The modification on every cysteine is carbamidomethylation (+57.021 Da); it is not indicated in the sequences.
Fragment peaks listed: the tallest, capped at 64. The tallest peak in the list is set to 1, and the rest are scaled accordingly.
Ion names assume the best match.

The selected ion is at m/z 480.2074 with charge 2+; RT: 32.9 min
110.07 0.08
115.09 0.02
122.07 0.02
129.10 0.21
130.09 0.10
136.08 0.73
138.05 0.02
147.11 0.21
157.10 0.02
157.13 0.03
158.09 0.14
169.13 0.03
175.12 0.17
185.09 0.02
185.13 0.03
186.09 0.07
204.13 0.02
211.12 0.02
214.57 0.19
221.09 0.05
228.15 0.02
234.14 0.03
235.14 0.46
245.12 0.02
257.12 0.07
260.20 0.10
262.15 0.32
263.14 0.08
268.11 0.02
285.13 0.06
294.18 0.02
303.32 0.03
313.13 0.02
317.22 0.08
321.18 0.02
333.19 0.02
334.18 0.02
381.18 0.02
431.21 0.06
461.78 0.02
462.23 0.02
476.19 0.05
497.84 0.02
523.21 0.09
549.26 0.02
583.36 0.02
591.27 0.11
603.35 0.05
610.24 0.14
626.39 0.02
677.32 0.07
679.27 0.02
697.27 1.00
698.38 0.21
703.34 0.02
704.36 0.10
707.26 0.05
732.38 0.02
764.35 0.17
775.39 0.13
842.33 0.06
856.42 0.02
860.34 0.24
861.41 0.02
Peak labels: {"136.08": "Y immonium", "158.09": "y1-NH3", "175.12": "y1", "235.14": "a2", "263.14": "b2", "523.21": "y4", "610.24": "y5", "679.27": "y6-H2O", "697.27": "y6", "842.33": "y7-H2O", "860.34": "y7"}
Leading candidate: VYSSGCMR
P(correct): 98%
Elemental formula: C38H62N12O13S2; Monoisotopic mass: 958.4001 Da; Precursor mass error: +0.2 ppm; Explained intensity: 49%; Bond coverage: 5 of 7; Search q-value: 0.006; Order not fixed by the main ion series: G5-M7

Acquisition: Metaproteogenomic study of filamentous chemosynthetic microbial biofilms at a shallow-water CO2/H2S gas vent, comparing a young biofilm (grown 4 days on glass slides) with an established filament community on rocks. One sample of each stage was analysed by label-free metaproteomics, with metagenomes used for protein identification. The sample: organism: microbial mat metagenome (Epsilon- and Gammaproteobacteria); material: filamentous microbial biofilm; setting: shallow-water marine gas vent, about 3 m depth; extract: total protein, Laemmli buffer and urea, in-gel trypsin digest; method: label-free nanoLC-MS/MS, C18, Q Exactive HF, data-dependent acquisition. Peptides were generated by digestion with trypsin.